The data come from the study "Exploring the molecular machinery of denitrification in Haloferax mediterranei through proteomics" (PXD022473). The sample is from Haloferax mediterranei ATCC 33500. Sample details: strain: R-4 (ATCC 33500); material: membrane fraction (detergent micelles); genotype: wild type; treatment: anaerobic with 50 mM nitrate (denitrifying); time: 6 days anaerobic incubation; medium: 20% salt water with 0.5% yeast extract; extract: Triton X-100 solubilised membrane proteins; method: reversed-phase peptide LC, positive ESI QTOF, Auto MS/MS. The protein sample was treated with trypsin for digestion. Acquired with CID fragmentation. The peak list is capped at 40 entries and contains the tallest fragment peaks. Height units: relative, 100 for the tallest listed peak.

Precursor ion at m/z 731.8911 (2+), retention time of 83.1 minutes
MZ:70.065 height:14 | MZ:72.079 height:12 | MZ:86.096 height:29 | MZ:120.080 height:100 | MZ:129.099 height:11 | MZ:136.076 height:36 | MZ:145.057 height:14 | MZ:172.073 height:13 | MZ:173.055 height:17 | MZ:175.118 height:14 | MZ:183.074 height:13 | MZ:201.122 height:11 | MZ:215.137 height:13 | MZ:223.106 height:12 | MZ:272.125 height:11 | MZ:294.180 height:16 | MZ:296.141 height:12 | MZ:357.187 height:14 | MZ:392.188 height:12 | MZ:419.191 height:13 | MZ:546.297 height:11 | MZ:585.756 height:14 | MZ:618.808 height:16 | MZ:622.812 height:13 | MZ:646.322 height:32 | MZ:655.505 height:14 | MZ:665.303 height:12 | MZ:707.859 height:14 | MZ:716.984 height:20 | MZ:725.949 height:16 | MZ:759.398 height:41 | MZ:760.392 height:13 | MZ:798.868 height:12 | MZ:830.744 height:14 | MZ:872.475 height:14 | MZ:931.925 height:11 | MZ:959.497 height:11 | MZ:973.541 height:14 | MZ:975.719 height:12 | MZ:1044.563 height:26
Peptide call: FAEAATLIGDIADR (90%)
Precursor error: +14.5 ppm | Explained intensity: 41% | Cleavages seen: 6 of 13 | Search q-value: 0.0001 | Protein match: DUF4872 domain-containing protein (HFX_6060, I3RAC7) | Protein positions: 307-320 | Species: Haloferax mediterranei | Precursor neutral mass: 1461.768 Da | Stretches of unproven order: F1-A4, G9-D13
Peak annotations: immonium L/I at 86.096, immonium F at 120.080, y(1) at 175.118, int AEA at 272.125, b(4) at 419.191, y(6) at 646.322, y(7) at 759.398, y(8) at 872.475, y(9) at 973.541, y(10) at 1044.563